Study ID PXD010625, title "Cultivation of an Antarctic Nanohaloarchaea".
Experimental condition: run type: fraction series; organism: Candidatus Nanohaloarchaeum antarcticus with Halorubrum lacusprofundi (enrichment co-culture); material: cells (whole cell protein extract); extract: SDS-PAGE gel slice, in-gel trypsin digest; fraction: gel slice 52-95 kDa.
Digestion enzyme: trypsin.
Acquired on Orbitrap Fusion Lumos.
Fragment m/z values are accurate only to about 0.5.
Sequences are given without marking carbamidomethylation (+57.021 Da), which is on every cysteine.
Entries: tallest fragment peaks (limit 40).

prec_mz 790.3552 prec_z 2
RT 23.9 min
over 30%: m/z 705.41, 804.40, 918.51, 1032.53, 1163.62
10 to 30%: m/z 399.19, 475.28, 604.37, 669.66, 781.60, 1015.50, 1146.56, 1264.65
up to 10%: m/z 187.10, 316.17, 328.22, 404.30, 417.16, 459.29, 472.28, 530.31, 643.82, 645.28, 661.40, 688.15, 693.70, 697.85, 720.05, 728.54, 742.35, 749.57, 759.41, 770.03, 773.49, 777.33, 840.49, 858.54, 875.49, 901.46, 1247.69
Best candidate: ADETMNNVTEAQTR [secure]
Chemical formula: C61H102N20O27S; Error: +0.9 ppm; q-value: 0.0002; Stretches of unproven order: A1-D2, Q12-R14
Ions assigned:
- 187.10: b2
- 316.17: b3
- 399.19: b4-H2O
- 404.30: y3
- 417.16: b4
- 475.28: y4
- 530.31: b5-H2O
- 604.37: y5
- 645.28: b6-NH3
- 705.41: y6
- 759.41: b7-NH3
- 781.60: p-H2O²⁺
- 804.40: y7
- 875.49: b8
- 901.46: y8-NH3
- 918.51: y8
- 1015.50: y9-NH3
- 1032.53: y9
- 1146.56: y10-NH3
- 1163.62: y10
- 1247.69: y11-NH3
- 1264.65: y11